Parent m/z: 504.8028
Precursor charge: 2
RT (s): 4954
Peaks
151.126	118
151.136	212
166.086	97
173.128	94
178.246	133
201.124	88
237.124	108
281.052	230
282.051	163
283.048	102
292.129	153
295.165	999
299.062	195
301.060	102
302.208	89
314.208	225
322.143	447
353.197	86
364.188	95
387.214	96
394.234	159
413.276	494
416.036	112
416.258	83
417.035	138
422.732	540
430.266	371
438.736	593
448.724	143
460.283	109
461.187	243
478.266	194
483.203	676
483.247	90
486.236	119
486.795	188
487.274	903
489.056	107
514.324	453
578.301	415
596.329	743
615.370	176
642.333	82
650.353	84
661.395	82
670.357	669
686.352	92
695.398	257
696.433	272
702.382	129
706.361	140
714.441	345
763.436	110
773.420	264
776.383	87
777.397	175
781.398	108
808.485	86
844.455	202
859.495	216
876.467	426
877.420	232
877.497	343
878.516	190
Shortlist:
1. SLIVTTVYL	99%
Mods: none
Chemical formula: C48H81N9O14
Mass error: +0.7 ppm
Matched intensity: 33%
Bond coverage: 7 of 8
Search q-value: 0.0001
Source protein: Alkaline ceramidase 3 (ACER3, Q9NUN7)
Position in protein: 129-137
Peak assignments:
173.128: a2
201.124: b2
295.165: y2
314.208: b3
364.188: internal TVY
394.234: y3
413.276: b4
514.324: b5
596.329: y5
615.370: b6
695.398: y6
696.433: b7-H2O
714.441: b7
808.485: y7
859.495: b8-H2O
877.497: b8
Likely co-fragmented peptide: MYVAIQAVL (2+, m/z 504.28): y3 302.208, y4 430.266, b5 578.301, b6 706.361, b7 777.397, b8 876.467

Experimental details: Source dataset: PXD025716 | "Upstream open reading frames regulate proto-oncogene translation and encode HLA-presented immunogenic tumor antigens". Sample: Homo sapiens. Sample details: material: CD34-enriched hematopoietic progenitor cells from mobilized blood; clinical group: benign (no hematological malignancy); extract: HLA class I peptides (W6/32 immunoaffinity); method: nano-LC-MS/MS, Orbitrap Fusion Lumos, CID, positive. A protease was not used on the sample before the peptides were measured. Fragmentation method: CID.